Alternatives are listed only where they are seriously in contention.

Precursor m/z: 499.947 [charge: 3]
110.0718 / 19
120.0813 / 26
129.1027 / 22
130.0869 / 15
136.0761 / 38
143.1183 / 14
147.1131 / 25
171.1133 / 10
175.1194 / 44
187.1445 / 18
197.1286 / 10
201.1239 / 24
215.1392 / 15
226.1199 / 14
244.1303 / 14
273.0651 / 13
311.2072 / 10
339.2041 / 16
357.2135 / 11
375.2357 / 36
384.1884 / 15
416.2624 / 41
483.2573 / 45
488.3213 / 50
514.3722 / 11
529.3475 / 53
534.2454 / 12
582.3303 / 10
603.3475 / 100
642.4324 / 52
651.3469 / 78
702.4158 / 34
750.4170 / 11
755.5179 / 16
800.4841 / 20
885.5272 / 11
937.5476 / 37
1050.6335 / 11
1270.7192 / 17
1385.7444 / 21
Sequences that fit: {"VPTANVS[Formyl]VVDLTVR": 0.85}
PTMs: formylation on S7; Monoisotopic mass: 1496.8199 Da; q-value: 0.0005; From protein: Glyceraldehyde-3-phosphate dehydrogenase (GPD, Q8WZN0); Organism: Sordaria macrospora; Order not shown by the fragments: V1-P2, T3-N5, S7-V8, T12-V13
Peak labels: 603.3475 y5+; 488.3213 y4+; 483.2573 b5+; 175.1194 y1+; 375.2357 y3+; 702.4158 y6+; 384.1884 internal PTAN; 582.3303 b6+; 197.1286 b2+

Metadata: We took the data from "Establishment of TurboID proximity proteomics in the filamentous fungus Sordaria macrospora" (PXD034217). Derived from Sordaria macrospora. The sample: material: mycelium; medium: Sordaria Westergaard's medium with 50 nM biotin and 40 mg/L arginine; time: 4 days growth; treatment: biotin boost 10 µM, 30 min; extract: biotin affinity purification (Strep-Tactin). Enzyme: trypsin. The instrument in this experiment was Q Exactive HF. These are deconvoluted peaks, so an ion of higher charge, the precursor included, can appear at its 1+ m/z.